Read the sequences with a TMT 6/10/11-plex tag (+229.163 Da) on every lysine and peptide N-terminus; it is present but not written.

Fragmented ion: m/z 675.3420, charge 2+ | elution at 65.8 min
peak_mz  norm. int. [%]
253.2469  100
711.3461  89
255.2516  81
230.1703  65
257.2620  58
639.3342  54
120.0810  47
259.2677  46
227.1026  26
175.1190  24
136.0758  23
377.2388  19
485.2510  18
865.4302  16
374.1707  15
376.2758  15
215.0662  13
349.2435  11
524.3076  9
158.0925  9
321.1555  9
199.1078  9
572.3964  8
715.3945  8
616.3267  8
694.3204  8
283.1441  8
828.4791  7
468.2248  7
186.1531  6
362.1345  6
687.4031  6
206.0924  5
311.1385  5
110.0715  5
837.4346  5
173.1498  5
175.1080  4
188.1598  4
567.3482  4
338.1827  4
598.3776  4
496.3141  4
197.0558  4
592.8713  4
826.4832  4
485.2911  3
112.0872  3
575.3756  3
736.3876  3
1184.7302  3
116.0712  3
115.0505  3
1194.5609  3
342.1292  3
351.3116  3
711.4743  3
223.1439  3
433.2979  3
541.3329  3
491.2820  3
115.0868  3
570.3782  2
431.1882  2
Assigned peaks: 175.12 [y1+] | 338.18 [y2+] | 485.25 [y3+] | 711.35 [y5+] | 377.24 [b1+] | 524.31 [b2+] | 639.33 [b3+] | 736.39 [b4+] | 865.43 [b5+] | 158.09 [y1-NH3+] | 321.16 [y2-NH3+] | 468.22 [y3-NH3+] | 694.32 [y5-NH3+] | 349.24 [a1+] | 496.31 [a2+] | 837.43 [a5+] | 342.13 [internal DPE] | 374.17 [internal PEF] | 112.09 [immonium R-NH3] | 120.08 [immonium F] | 136.08 [immonium Y] | 230.17 [tag ion]
Plausible peptides:
* FFDPEFYR (99%)
Precursor error: +2.9 ppm; Bond coverage: 7 of 7; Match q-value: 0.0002; Species: Pisum sativum; Measured neutral mass: 1348.669 Da; Order not fixed by the main ion series: none

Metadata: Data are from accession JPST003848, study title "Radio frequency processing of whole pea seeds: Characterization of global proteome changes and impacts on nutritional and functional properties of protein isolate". The sample under study is from Lathyrus oleraceus subsp. oleraceus. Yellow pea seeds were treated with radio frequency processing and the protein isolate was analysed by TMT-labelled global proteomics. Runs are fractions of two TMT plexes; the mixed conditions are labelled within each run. Recorded for this sample: material: seed protein isolate. Cleavage enzyme: trypsin. Spectra from Q Exactive.